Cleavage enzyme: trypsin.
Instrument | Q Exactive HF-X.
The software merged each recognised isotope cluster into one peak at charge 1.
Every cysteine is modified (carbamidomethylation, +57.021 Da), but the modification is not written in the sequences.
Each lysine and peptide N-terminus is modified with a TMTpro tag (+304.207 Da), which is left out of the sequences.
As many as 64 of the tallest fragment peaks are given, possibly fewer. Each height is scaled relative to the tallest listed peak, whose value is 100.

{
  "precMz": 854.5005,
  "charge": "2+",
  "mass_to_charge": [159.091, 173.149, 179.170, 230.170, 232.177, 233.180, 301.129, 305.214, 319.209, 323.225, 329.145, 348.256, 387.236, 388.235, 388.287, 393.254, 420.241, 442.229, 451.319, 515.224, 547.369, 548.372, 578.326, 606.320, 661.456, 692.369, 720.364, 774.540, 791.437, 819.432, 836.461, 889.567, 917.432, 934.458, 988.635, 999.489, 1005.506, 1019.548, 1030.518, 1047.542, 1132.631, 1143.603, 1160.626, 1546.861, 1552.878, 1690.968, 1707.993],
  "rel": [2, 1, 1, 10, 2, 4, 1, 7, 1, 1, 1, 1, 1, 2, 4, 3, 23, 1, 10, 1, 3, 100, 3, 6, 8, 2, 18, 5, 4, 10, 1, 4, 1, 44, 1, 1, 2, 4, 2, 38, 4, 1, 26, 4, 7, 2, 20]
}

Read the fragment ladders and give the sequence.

The precursor's neutral mass is 1706.986 Da, given m/z 854.5005 and charge 2+.

y ions in order from the C-terminus, measured from water plus a proton (19.018):
y1 451.319: +432.301 = K(+304.21)
y2 548.372: +97.053 = P
y3 661.456: +113.084 = L/I
y4 774.540: +113.084 = L/I
y5 889.567: +115.027 = D
y6 988.635: +99.068 = V
What remains between the final y ion and the whole peptide (MH+)? 719.36 = a gap (residues unknown)

b series, N-terminal residue first, counted from a proton (1.007):
b1 420.241: +419.234 = D with the terminal +304.21
b2 606.320: +186.079 = W
b3 720.364: +114.044 = N
b4 819.432: +99.068 = V
b5 934.458: +115.026 = D
b6 1047.542: +113.084 = L/I
b7 1160.626: +113.084 = L/I
(MH+ - H2O) less the final b ion: 529.36 = maybe K(+304.21) + P; order not shown

The spectrum is assigned to DWNVDLIPK, calculated mass 1706.985 Da. Caveat: nothing in these steps tells L from I.

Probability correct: 99%
Assigned peaks: Imm-W 159.091, int WN 301.129, whole tag 305.214, int NVD 329.145, b1 420.241, int NVDL 442.229, y1 451.319, int WNVD 515.224, y2 548.372, a2 578.326, b2 606.320, y3 661.456, a3 692.369, b3 720.364, y4 774.540, a4 791.437, b4 819.432, y5 889.567, b5-NH3 917.432, b5 934.458, y6 988.635, a6 1019.548, b6-NH3 1030.518, b6 1047.542, a7 1132.631, b7-NH3 1143.603, b7 1160.626, precursor 1707.993